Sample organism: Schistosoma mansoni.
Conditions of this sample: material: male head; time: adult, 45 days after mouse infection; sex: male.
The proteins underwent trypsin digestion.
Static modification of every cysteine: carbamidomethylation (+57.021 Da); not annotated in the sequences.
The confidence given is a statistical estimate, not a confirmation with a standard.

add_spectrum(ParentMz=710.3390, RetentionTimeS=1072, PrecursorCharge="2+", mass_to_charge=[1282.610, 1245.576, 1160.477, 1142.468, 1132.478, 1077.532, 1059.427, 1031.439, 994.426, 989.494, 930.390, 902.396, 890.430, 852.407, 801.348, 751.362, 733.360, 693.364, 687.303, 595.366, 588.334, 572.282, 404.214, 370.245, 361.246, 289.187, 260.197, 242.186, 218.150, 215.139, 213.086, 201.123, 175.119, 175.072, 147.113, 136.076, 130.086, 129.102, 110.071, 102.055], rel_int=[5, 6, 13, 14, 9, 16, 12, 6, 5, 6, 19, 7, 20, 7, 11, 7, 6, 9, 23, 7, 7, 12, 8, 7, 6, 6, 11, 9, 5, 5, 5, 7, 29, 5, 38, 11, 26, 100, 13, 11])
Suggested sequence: SNRVDDNEETLK
Reliability: almost certain, 99%
Mods: none; Monoisotopic mass: 1418.6638 Da; Precursor mass error: -0.2 ppm; Explained intensity: 61%; Backbone bonds with an ion: 7 of 11; Stretches of unproven order: S1-D5
Fragment annotation: imm E at 102.055, y1-H2O at 129.102, y1-NH3 at 130.086, y1 at 147.113, y2 at 260.197, y3 at 361.246, b5 at 572.282, b6 at 687.303, y6 at 733.360, b7 at 801.348, a8 at 902.396, b8 at 930.390, a9 at 1031.439, b9 at 1059.427, a10 at 1132.478, b10-H2O at 1142.468, b10 at 1160.477
Probably mixed in: LKQTM[+15.9949]SQAIDAAK (2+), giving y2 at 218.150, b2 at 242.186, y3 at 289.187, b3 at 370.245, y4 at 404.214, y6 at 588.334